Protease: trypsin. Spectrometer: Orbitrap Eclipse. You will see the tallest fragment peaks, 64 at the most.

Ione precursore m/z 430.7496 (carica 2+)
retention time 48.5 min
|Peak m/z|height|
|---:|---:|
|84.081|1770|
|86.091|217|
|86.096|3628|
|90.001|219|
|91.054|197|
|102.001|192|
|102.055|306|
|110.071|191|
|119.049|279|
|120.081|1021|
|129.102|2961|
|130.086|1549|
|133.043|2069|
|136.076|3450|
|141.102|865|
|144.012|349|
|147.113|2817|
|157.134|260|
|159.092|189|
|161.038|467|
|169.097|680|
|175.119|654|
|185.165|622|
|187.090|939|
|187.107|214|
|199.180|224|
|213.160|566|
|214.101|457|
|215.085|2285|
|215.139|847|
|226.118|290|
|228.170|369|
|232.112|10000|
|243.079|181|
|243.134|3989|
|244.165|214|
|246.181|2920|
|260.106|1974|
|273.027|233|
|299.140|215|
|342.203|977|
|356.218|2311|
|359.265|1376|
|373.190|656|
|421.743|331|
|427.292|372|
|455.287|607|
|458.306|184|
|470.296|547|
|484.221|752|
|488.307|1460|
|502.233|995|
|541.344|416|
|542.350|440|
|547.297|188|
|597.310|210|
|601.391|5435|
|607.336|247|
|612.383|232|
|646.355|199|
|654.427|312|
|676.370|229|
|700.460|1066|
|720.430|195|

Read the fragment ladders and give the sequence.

The precursor's neutral mass is 859.485 Da, given m/z 430.7496 and charge 2+.

y series read C-terminus first; origin at water plus a proton (19.018):
y1 147.113: +128.095 = K
y2 246.181: +99.068 = V
y3 359.265: +113.084 = L/I
y4 488.307: +129.042 = E
y5 601.391: +113.084 = L/I
y6 700.460: +99.069 = V
From the last y ion up to MH+: 160.03 = C(+57.02)

b ladder as read from the N-terminus, with a proton (1.007) as the base:
b2 260.106: +259.099 = a gap (could be C(+57.02) + V, or M + Q, in either order)
b3 373.190: +113.084 = L/I
b4 502.233: +129.043 = E
What remains between the final b ion and the whole peptide (MH+, less water)? 340.25 = a gap (residues unknown)

Spectrum assigned to C(cam)VLEIVK (calc. 859.484 Da). The steps do not tell L from I, so the letters chosen there are not shown by the ladders.

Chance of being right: 0.99
Ions assigned: y1 (147.11); y2 (246.18); y3 (359.27); y4 (488.31); y5 (601.39); y6 (700.46); b2 (260.11); b3 (373.19); b4 (502.23); y1-H2O (129.10); y1-NH3 (130.09); y2-H2O (228.17); y4-H2O (470.30); b4-H2O (484.22); b5-H2O (597.31); a1 (133.04); a2 (232.11); parent-H2O++ (421.74); int VL-CO (185.17); int VL (213.16); int LE-CO (215.14); int LE (243.13); int VLE (342.20); int LEI (356.22); int VLEI (455.29); imm(K-NH3) (84.08); imm(L/I) (86.10); imm(E) (102.06)